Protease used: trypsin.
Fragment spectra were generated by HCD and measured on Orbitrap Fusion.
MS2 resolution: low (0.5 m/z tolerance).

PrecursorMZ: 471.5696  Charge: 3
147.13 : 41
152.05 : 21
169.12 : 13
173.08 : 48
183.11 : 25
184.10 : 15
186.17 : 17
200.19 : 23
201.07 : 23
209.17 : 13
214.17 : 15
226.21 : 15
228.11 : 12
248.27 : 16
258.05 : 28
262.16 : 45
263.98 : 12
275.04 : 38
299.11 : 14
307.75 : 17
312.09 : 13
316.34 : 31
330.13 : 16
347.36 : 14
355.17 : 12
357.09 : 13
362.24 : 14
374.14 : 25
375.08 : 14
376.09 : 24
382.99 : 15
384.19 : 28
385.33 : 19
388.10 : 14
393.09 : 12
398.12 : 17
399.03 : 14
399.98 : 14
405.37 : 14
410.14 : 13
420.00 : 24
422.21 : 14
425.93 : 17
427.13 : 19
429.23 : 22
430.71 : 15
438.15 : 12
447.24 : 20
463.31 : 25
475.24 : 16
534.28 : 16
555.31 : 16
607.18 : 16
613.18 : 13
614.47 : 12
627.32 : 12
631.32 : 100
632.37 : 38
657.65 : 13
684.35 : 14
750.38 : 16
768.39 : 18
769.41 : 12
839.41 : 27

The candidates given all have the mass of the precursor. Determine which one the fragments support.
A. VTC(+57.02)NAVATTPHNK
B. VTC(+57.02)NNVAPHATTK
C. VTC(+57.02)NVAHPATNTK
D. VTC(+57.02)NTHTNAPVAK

(C)
Matched b and y ion counts: 9 for A, 7 for B, 14 for C and 6 for D.

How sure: 0.99
Labelled peaks: {"631.32": "y6", "173.08": "a2", "147.13": "y1", "632.37": "y6 iso1", "316.34": "y6++", "839.41": "y8", "463.31": "y4", "183.11": "b2-H2O", "201.07": "b2", "447.24": "a4", "768.39": "y7", "534.28": "y5", "248.27": "y2", "475.24": "b4", "362.24": "y3", "627.32": "b6-H2O"}